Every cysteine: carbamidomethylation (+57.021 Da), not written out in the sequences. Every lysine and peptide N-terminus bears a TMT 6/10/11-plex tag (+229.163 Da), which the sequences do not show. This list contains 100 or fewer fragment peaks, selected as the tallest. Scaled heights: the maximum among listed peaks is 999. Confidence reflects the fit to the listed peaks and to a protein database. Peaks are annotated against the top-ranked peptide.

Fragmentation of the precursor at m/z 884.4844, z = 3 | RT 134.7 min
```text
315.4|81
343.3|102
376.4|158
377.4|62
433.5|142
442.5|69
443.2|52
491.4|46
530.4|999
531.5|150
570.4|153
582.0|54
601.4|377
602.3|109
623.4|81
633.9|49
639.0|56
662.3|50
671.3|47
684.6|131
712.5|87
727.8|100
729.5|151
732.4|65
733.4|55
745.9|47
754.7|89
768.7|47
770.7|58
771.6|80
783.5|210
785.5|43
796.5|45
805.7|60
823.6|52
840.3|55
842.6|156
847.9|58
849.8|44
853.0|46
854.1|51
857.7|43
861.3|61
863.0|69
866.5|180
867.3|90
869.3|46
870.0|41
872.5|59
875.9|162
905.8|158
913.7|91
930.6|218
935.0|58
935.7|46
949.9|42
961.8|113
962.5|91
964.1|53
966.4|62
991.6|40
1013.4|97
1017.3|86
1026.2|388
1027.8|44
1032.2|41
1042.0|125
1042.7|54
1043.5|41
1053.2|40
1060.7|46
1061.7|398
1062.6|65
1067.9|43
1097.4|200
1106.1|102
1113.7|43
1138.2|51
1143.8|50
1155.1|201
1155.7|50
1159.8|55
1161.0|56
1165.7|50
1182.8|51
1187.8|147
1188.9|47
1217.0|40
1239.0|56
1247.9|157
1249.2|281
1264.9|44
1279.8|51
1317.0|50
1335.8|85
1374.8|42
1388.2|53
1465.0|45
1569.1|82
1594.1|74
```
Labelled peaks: 376.4 = y1 +K | 433.5 = y2 +G | 530.4 = y3 +P | 601.4 = y4 +A | 729.5 = y5 +Q | 842.6 = y6 +L | 913.7 = y7 +A | 1165.7 = y9 +TE(na) | 1335.8 = y11 +AV | 935.0 = y15++ | 1013.4 = y17++ +GV | 1042.0 = y18++ +G | 1155.1 = y20++ +VQ | 343.3 = b1 +L | 442.5 = b2 +V | 570.4 = b3 +Q | 684.6 = b5 +GG | 783.5 = b6 +V | 930.6 = b7 +F | 1187.8 = b9 +QE | 870.0 = b14++ | 905.8 = b15++ +A | 962.5 = b16++ +L | 1026.2 = b17++ +Q | 1061.7 = b18++ +A | 712.5 = y5-NH3 | 785.5 = b13-H2O++ | 1017.3 = b17-H2O++ | 315.4 = a1 | 1159.8 = a9 | 531.5 = y3 M+1 | 602.3 = y4 M+1 | 1188.9 = b9 M+1
Proposed peptide: LVQGGVFQEEAVTEALQAPGK with a sodium ion in place of a proton (+21.982 Da) (unlocalised) (90%)
Observed mass: 2650.431 Da

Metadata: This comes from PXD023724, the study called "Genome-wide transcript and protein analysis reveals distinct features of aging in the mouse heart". The sample was taken from Mus musculus. Sample conditions: strain: Diversity Outbred; material: heart; mixed in run: 10 mice of ages 6, 12 and 18 months, both sexes. Enzyme used for proteolysis: trypsin. Acquired on Orbitrap Fusion with CID. Fragment masses are of low resolution, good to about 0.5 m/z.